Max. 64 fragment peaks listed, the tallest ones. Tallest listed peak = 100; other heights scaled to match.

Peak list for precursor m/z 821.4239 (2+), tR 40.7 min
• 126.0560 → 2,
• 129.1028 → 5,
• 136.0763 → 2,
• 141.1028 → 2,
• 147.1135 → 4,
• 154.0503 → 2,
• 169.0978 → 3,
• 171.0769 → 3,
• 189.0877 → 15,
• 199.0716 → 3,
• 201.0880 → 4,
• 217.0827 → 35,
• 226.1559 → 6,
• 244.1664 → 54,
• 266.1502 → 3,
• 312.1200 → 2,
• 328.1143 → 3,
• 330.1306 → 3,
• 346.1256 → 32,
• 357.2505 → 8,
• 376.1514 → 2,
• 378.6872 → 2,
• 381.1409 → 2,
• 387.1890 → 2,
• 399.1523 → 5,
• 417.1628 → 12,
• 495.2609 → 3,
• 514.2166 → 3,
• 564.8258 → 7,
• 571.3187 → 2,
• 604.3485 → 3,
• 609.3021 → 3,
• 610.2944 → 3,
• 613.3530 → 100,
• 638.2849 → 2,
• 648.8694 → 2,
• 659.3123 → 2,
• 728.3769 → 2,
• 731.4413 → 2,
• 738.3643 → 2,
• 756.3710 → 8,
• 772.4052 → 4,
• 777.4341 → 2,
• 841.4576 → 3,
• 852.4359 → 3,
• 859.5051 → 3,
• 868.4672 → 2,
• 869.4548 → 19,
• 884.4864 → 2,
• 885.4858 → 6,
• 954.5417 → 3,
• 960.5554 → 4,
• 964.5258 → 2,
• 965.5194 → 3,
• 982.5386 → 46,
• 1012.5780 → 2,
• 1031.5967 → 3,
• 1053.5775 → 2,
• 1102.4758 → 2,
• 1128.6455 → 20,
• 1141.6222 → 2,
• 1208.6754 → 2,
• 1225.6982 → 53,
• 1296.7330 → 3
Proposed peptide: SEEAPPATQNFIIPK - 90%
PTMs: none
Molecular formula: C74H116N18O24
Monoisotopic mass: 1640.8410 Da
Precursor mass error: -4.7 ppm
Matched intensity: 75%
Protein: Serine/threonine-protein phosphatase 2A activator (PTPA, Q15257)
Taxon: Homo sapiens
Measured neutral mass: 1640.833 Da
Fragment annotation:
* 613.3530 = y11^2+
* 244.1664 = y2
* 1225.6982 = y11
* 217.0827 = b2
* 346.1256 = b3
* 1128.6455 = y10
* 189.0877 = a2
* 417.1628 = b4
* 357.2505 = y3
* 564.8258 = y10^2+
* 226.1559 = y2-18
* 399.1523 = b4-18
* 129.1028 = y1-18
* 147.1135 = y1
* 201.0880 = EA internal
* 960.5554 = y8
* 514.2166 = b5
* 266.1502 = APP internal
* 169.0978 = AP internal
* 609.3021 = PPATQN internal
* 328.1143 = b3-18
* 859.5051 = y7
* 330.1306 = EEA internal
* 199.0716 = b2-18
* 1296.7330 = y12
* 1031.5967 = y9
* 495.2609 = PPATQ internal
* 604.3485 = y11-18^2+
* 312.1200 = EEA-18 internal
* 648.8694 = y12^2+
* 1208.6754 = y11-17
* 731.4413 = y6
* 659.3123 = PATQNF internal
* 141.1028 = AP-28 internal

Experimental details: This one is from Homo sapiens. Peptides were fragmented with HCD.